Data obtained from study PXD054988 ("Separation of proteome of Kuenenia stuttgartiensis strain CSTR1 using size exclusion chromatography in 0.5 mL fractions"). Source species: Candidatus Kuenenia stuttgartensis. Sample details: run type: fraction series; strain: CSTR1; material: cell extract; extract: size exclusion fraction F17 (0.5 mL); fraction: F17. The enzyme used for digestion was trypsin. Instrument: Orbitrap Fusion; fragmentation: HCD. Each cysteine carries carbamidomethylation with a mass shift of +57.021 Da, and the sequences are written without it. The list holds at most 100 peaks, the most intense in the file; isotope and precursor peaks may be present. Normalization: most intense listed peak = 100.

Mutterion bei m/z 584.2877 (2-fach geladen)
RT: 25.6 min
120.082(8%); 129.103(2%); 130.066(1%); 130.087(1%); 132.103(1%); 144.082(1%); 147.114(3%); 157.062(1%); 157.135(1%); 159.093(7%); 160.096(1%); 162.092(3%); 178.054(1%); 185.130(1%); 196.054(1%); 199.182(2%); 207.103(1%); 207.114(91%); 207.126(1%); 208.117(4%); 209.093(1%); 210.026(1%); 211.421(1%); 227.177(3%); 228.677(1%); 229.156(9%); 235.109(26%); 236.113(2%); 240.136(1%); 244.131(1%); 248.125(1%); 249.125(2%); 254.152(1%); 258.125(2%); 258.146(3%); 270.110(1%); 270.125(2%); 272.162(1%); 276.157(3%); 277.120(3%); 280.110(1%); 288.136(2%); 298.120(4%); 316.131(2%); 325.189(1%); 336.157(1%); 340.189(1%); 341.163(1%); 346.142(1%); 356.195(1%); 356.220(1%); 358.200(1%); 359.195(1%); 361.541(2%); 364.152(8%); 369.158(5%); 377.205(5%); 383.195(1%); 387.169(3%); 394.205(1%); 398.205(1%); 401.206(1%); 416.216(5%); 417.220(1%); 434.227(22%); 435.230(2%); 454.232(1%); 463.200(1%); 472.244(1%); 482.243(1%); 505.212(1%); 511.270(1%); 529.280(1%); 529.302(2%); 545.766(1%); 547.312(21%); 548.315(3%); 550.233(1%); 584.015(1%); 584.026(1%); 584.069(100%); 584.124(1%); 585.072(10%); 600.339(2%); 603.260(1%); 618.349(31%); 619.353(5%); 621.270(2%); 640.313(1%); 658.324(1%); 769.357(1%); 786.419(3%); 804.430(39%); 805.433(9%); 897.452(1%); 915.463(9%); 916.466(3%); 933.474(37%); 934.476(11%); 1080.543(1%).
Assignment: SFEWALGTEK (prob. 99%)
Modifications: none; Calculated monoisotopic mass: 1166.5608 Da; Error: +0.0 ppm; Bond coverage: 9 of 9; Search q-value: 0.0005; Source protein: Rubrerythrin-2 (rbr, Q1Q539); Position in protein: 117-126; Taxon: Kuenenia stuttgartiensis
Fragment ions: 147.114 [y1]; 276.157 [y2]; 377.205 [y3]; 434.227 [y4]; 547.312 [y5]; 618.349 [y6]; 804.430 [y7]; 933.474 [y8]; 1080.543 [y9]; 235.109 [b2]; 364.152 [b3]; 550.233 [b4]; 621.270 [b5]; 129.103 [y1-H2O]; 130.087 [y1-NH3]; 258.146 [y2-H2O]; 359.195 [y3-H2O]; 416.216 [y4-H2O]; 529.302 [y5-H2O]; 600.339 [y6-H2O]; 786.419 [y7-H2O]; 394.205 [y7-NH3 2+]; 915.463 [y8-H2O]; 346.142 [b3-H2O]; 603.260 [b5-H2O]; 207.114 [a2]; 336.157 [a3]; 157.135 [internal-AL-CO]; 185.130 [internal-AL]; 249.125 [internal-FE-CO]; 254.152 [internal-LGT-H2O]; 258.125 [internal-WA]; 272.162 [internal-LGT]; 277.120 [internal-FE]; 288.136 [internal-EW-CO]; 298.120 [internal-EW-H2O]; 316.131 [internal-EW]; 369.158 [internal-EWA-H2O]; 387.169 [internal-EWA]; 401.206 [internal-LGTE]; 463.200 [internal-FEW]; 120.082 [imm F]; 159.093 [imm W]; 160.096 [imm W 13C]; 208.117 [a2 13C]; 236.113 [b2 13C]; 417.220 [y4-H2O 13C]; 435.230 [y4 13C]; 548.315 [y5 13C]; 619.353 [y6 13C]; 805.433 [y7 13C]; 916.466 [y8-H2O 13C]; 934.476 [y8 13C]